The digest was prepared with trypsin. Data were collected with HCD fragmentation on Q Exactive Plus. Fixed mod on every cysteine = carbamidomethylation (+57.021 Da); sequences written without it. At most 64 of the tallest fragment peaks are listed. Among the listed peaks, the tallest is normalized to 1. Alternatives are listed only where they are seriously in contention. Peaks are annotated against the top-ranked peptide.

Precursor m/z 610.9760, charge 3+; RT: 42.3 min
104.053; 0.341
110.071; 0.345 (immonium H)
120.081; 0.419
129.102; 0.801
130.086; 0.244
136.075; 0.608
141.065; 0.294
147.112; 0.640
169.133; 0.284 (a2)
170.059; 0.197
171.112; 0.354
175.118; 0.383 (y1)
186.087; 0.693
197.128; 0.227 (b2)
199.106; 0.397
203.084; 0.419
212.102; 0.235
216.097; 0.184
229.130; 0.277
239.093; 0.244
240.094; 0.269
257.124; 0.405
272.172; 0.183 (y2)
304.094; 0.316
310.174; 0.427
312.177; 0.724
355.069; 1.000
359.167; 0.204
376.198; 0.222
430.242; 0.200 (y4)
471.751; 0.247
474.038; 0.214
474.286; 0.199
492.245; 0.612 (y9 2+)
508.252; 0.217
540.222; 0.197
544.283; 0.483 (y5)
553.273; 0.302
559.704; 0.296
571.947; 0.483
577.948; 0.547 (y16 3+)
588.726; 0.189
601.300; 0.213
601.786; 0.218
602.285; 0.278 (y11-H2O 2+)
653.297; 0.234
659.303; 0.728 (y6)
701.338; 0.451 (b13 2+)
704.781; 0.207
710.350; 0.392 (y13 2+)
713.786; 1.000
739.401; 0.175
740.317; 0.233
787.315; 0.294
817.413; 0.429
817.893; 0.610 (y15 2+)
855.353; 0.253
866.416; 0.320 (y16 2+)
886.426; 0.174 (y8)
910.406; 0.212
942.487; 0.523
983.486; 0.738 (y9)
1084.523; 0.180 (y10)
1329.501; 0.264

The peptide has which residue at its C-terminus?
Arginine, written R.

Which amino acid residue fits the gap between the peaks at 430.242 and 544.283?
Difference 114.041, in line with asparagine (N) (residue mass 114.043).

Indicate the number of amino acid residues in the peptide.
It contains 17 residues.

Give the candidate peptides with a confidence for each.
VPTNPTHTPNLN[+0.9840]NASPR, highly likely, 90%; alternatively VPTNPTHTPNLNN[+0.9840]ASPR, less likely, 5%